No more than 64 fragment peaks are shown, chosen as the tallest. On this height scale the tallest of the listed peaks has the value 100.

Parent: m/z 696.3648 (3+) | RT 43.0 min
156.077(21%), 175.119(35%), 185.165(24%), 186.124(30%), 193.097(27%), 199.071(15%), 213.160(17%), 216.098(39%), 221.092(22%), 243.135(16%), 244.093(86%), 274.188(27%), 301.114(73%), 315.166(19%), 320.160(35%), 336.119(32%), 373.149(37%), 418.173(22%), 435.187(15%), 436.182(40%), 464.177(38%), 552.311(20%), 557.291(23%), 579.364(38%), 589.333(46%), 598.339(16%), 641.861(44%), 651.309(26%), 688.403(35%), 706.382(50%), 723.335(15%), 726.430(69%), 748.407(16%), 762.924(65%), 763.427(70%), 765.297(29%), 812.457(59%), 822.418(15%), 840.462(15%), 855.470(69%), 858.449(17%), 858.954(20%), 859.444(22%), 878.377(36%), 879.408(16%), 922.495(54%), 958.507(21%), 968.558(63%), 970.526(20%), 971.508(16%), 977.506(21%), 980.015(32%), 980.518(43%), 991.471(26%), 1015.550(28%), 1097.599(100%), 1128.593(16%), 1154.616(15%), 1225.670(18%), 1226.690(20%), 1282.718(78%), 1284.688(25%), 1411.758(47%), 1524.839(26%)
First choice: [Carbamidomethyl]-ADGYVLEGKELEFYLRK (prob. 0.80)
Measured neutral mass: 2086.073 Da
Peak labels: 1097.599 y8; 244.093 b2; 1282.718 y10; 301.114 b3; 763.427 y12²⁺ M+1; 726.430 y5; 855.470 y6; 762.924 y12²⁺; 968.558 y7; 812.457 y13²⁺; 922.495 y15²⁺; 706.382 y11²⁺; 1411.758 y11; 641.861 y10²⁺; 980.518 y16²⁺ M+1; 436.182 a4; 216.098 a2; 464.177 b4; 579.364 y4; 320.160 int. GYV; 336.119 int. DGY; 980.015 y16²⁺; 186.124 int. GK; 193.097 int. GY-CO; 1524.839 y12; 185.165 int. VL-CO; 221.092 int. GY; 315.166 int. EGK; 213.160 int. VL; 971.508 y16-NH3²⁺; 243.135 int. LE; 435.187 int. DGYV

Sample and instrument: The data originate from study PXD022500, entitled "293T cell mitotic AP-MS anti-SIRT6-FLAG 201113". Sample from Homo sapiens. Sample conditions: strain: HEK293T; material: cells; treatment: paclitaxel (mitotic arrest); time: mitosis; medium: DMEM with 10% fetal bovine serum; extract: anti-FLAG immunoprecipitation, in-gel digest. The protein sample was treated with trypsin for digestion. MS instrument: Q Exactive HF | fragmentation: HCD.